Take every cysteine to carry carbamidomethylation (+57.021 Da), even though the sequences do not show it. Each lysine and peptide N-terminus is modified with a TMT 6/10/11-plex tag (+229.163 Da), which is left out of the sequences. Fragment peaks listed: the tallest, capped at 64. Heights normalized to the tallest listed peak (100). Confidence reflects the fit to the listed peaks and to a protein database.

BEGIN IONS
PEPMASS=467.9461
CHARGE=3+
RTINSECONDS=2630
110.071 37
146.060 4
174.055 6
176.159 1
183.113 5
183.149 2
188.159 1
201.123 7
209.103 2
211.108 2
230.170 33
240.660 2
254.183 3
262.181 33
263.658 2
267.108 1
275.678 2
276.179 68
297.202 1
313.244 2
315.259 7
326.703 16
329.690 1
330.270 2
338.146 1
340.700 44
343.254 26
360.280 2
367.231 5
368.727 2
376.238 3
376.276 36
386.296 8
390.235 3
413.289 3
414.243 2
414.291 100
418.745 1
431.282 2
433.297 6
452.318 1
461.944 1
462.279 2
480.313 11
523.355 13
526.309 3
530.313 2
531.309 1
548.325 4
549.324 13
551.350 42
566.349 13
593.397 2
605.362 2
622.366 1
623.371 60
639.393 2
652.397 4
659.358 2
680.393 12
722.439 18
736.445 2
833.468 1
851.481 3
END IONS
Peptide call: LAHEVGW[+3.9949]K, probability 90%
Mass error: -1.2 ppm
Matched intensity: 79%
Bonds covered: 7 of 7
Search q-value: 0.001
Precursor neutral mass: 1400.816 Da
Order taken from the database: none
Fragment ions: y1 at 376.276; y2 at 566.349; y3 at 623.371; y4 at 722.439; y5 at 851.481; b1 at 343.254; b2 at 414.291; b3 at 551.350; b3²⁺ at 276.179; b4 at 680.393; b4²⁺ at 340.700; b5²⁺ at 390.235; b6²⁺ at 418.745; y2-NH3 at 549.324; y3-H2O at 605.362; y5-H2O at 833.468; a1 at 315.259; a2 at 386.296; a3 at 523.355; a4 at 652.397; precursor-H2O³⁺ at 461.944; internal AH at 209.103; internal HE at 267.108; internal AHE at 338.146; Imm-H at 110.071; whole tag at 230.170; precursor-H2O³⁺ iso1 at 462.279

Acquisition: The study's record names Homo sapiens and Mus musculus. Experimental condition: method: TMT isobaric labelling, high pH reversed-phase fractionation, nanoLC-MS/MS DDA; fraction: fraction 3. Protease for the digest: trypsin. Precursor fragmentation: HCD.